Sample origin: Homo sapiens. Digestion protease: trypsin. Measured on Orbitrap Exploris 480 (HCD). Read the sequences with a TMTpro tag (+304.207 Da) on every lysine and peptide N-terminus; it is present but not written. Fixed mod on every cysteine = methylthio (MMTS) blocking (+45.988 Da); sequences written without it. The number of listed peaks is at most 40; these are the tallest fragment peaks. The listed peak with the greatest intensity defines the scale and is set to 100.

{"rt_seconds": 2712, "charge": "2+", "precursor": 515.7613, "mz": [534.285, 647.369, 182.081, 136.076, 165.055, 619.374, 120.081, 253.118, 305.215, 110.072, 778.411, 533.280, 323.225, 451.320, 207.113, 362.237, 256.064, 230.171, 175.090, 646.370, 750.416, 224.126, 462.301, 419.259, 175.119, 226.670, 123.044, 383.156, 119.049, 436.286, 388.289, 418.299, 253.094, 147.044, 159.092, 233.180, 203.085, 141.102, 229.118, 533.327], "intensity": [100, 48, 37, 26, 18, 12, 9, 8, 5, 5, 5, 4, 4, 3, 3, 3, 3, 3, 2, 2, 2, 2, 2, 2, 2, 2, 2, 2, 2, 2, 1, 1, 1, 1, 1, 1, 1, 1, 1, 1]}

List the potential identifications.
* GGDLMAY, 0.99

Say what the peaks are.
136.076 [imm. Y] | 175.090 [MA-CO internal] | 182.081 [y1] | 203.085 [MA internal] | 229.118 [DL internal] | 253.118 [y2] | 305.215 [cleaved tag] | 362.237 [b1] | 419.259 [b2] | 534.285 [b3] | 619.374 [a4] | 647.369 [b4] | 750.416 [a5] | 778.411 [b5]

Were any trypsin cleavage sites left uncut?
No, none.

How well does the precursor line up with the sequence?
theoretical_mz=515.7636; error=-4.4 ppm.